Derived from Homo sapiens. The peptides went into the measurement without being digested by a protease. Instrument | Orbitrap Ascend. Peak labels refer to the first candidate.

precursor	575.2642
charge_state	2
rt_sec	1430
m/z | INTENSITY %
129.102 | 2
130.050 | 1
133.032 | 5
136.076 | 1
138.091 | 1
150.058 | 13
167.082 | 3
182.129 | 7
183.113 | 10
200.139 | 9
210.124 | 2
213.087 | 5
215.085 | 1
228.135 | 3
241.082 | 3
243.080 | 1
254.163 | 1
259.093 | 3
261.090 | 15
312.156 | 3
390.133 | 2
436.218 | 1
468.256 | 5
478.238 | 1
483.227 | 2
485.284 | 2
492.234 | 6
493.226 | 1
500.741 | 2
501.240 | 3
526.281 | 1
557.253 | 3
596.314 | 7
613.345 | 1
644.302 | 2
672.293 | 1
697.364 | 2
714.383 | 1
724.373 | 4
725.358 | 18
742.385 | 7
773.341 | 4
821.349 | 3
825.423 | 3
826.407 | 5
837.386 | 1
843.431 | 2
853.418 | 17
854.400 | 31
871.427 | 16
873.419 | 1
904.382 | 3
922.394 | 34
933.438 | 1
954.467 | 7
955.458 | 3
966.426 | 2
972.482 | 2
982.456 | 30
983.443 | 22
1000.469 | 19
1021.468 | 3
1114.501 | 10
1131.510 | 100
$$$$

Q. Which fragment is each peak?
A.
150.058,y(1)
821.349,y(6)
922.394,y(7)
1021.468,y(8)
228.135,b(2)
485.284,b(4)
613.345,b(5)
742.385,b(6)
871.427,b(7)
436.218,b(7)++
1000.469,b(8)
500.741,b(8)++
261.090,y(2)-H2O
390.133,y(3)-H2O
904.382,y(7)-H2O
210.124,b(2)-H2O
312.156,b(3)-NH3
468.256,b(4)-NH3
596.314,b(5)-NH3
724.373,b(6)-H2O
725.358,b(6)-NH3
853.418,b(7)-H2O
854.400,b(7)-NH3
982.456,b(8)-H2O
983.443,b(8)-NH3
200.139,a(2)
843.431,a(7)
972.482,a(8)
241.082,int EE-H2O
259.093,int EE

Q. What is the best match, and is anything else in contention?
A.
* QVTRQEEEM (0.99)

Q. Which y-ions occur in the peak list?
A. y1, y6, y7 and y8.